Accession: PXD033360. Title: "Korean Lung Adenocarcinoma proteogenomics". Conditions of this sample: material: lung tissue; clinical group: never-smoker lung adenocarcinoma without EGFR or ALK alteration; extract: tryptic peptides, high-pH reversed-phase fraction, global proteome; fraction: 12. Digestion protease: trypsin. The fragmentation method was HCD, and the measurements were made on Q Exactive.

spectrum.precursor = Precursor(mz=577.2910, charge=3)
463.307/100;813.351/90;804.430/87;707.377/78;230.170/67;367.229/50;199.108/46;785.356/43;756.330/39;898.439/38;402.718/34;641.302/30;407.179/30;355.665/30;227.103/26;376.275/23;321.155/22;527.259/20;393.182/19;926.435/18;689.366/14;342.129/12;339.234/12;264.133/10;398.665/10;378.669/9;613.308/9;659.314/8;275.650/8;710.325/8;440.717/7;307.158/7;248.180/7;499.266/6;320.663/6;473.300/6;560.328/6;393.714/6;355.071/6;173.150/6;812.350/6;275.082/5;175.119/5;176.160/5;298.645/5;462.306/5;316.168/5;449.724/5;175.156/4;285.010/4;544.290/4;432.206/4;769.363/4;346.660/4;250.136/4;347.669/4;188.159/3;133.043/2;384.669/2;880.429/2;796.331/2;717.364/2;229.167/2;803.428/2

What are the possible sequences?
[TMT6plex]-HC[Carbamidomethyl]NN[Deamidated]GIPEDSK[TMT6plex] - 0.99

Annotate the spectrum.
376.275 -> y1 | 463.307 -> y2 | 707.377 -> y4 | 804.430 -> y5 | 402.718 -> y5^2+ | 367.229 -> b1 | 527.259 -> b2 | 264.133 -> b2^2+ | 641.302 -> b3 | 321.155 -> b3^2+ | 756.330 -> b4 | 378.669 -> b4^2+ | 813.351 -> b5 | 407.179 -> b5^2+ | 926.435 -> b6 | 560.328 -> y3-18 | 689.366 -> y4-18 | 393.714 -> y5-18^2+ | 796.331 -> b5-17 | 398.665 -> b5-17^2+ | 339.234 -> a1 | 499.266 -> a2 | 613.308 -> a3 | 785.356 -> a5 | 898.439 -> a6 | 199.108 -> int(PE-28) | 227.103 -> int(PE) | 275.082 -> int(C[Carbamidomethyl]N) | 342.129 -> int(PED) | 133.043 -> Imm-C(cam) | 230.170 -> intact tag

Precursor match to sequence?
The calculated m/z is 577.2908, so the error is +0.3 ppm.